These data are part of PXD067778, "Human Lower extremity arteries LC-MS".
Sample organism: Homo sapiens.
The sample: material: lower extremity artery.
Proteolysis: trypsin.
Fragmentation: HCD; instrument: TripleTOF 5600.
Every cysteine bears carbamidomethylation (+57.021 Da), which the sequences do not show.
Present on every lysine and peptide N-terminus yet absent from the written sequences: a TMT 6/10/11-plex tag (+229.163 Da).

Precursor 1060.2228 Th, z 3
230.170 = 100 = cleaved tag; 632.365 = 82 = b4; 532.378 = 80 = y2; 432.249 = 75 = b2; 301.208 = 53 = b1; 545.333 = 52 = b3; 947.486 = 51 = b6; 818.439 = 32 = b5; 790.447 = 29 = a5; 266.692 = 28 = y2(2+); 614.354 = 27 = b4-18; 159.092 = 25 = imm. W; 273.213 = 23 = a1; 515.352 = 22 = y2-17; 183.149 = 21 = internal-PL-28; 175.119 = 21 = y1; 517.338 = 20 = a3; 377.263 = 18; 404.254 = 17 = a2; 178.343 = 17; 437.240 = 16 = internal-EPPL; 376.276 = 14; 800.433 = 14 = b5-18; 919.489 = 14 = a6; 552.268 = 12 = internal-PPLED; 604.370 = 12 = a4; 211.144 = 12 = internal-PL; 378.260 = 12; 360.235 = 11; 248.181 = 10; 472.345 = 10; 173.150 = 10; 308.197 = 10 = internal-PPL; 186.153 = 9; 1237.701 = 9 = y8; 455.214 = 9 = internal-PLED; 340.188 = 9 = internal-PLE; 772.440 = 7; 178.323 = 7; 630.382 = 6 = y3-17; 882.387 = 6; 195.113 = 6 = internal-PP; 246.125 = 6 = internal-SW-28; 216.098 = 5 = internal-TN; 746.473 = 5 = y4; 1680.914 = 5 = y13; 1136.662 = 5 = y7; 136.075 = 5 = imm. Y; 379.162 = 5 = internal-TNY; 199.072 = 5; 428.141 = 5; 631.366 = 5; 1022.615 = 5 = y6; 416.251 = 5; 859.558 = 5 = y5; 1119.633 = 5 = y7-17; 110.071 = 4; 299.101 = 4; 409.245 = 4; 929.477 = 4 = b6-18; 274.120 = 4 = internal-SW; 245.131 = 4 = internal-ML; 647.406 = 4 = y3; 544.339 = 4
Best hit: AMLSWEPPLEDGGSEITNYIVDKR
Conf.: 99%
Chemical formula: C136[13C]8H226N32[15N]2O44S | Theoretical neutral mass: 3177.6422 Da | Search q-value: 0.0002 | Species: Homo sapiens | Neutral mass: 3177.647 Da | Stretches of unproven order: P7-D11, G12-I16